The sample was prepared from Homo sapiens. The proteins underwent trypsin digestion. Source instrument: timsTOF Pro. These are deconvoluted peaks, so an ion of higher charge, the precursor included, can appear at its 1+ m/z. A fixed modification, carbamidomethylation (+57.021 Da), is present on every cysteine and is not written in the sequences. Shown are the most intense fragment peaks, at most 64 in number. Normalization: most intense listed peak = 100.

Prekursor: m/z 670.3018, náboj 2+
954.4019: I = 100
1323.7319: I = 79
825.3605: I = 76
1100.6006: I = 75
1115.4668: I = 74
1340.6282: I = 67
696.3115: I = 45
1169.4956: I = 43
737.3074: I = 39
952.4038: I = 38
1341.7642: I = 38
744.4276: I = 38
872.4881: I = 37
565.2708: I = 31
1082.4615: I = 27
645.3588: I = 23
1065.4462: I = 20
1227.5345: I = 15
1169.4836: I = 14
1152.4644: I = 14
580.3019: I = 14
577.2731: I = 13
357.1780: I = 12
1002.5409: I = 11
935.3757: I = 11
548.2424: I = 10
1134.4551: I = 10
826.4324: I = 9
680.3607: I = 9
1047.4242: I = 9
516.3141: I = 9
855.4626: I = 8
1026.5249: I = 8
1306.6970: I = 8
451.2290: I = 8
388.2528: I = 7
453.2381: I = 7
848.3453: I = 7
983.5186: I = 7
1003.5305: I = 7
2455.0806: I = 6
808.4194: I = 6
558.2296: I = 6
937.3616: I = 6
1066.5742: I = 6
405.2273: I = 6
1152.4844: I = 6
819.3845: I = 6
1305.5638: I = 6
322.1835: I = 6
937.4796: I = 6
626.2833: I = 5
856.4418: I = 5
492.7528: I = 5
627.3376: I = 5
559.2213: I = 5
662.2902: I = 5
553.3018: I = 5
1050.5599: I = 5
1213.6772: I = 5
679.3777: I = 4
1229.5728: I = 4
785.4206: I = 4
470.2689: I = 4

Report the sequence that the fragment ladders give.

Precursor record: m/z 670.3018 | charge 2+ | neutral mass 1338.589 Da.

Here is the y series, read from the C-terminus and starting from water plus a proton (19.018):
y2 322.1835: +303.1657 = a gap (could be F + R, in either order)
y3 451.2290: +129.0455 = E
y4 565.2708: +114.0418 = N
y5 696.3115: +131.0407 = M
y6 825.3605: +129.0490 = perhaps E
y7 954.4019: +129.0414 = E
y8 1082.4615: +128.0596 = Q
y9 1169.4836: +87.0221 = S
Subtract the last y ion from the whole peptide (MH+): 170.11 = a gap (could be A + V, or G + L/I, in either order)

Combined: {170.11}SQE{129.0490}MNE{303.1657}. These steps give only the mass of each gap.

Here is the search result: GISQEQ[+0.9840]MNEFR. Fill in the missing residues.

Gap 170.11 -> GI (170.106)
Gap 129.0490 -> Q[+0.9840] (129.043)
Gap 303.1657 -> FR (303.170)
The peptide's calculated mass is 1338.587 Da.

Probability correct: 0.99
Ion assignments: 322.18 -> y2, 451.23 -> y3, 548.24 -> y4-NH3, 565.27 -> y4, 626.28 -> b6-H2O, 696.31 -> y5, 825.36 -> y6, 937.36 -> y7-NH3, 954.40 -> y7, 1065.45 -> y8-NH3, 1082.46 -> y8, 1152.46 -> y9-NH3, 1169.48 -> y9